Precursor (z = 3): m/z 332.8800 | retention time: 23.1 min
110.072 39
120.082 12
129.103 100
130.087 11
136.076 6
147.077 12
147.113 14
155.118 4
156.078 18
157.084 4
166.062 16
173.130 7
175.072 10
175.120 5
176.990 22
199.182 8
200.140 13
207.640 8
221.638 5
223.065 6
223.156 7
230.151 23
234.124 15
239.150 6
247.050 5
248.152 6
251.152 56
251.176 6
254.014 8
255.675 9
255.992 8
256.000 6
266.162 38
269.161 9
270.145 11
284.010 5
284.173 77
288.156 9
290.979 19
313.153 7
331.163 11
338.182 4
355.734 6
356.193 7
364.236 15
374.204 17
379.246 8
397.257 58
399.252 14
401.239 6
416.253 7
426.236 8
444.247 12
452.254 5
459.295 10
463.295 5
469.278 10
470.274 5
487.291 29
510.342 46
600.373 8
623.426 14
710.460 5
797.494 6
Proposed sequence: AKSSLLIHK (99%)
Modified residues: none | Formula: C45H81N13O12 | Error: +5.4 ppm | Taxon: Homo sapiens | Measured neutral mass: 995.618 Da
Peak annotations:
- y1-H2O, 129.103
- y2, 284.173
- y3, 397.257
- internal IH, 251.152
- y4, 510.342
- Imm-H, 110.072
- y2-H2O, 266.162
- b5, 487.291
- b4, 374.204
- internal LIH, 364.236
- y5, 623.426
- y7 2+, 399.252
- y1, 147.113
- b2, 200.140
- internal SS-CO, 147.077
- y1-NH3, 130.087
- b3-NH3, 270.145
- a5, 459.295
- internal SS, 175.072
- b5-H2O, 469.278
- b3-H2O, 269.161
- internal SSL, 288.156
- y4 2+, 255.675
- y3-H2O, 379.246
- b6, 600.373
- internal IH-CO, 223.156
- b4-H2O, 356.193
- internal KSSL, 416.253
- internal SSLL, 401.239
- y7, 797.494
- y6 2+, 355.734
- y6, 710.460
- y8 2+, 463.295

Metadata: Species: Homo sapiens. Enzyme: trypsin. Which fragmentation method? HCD.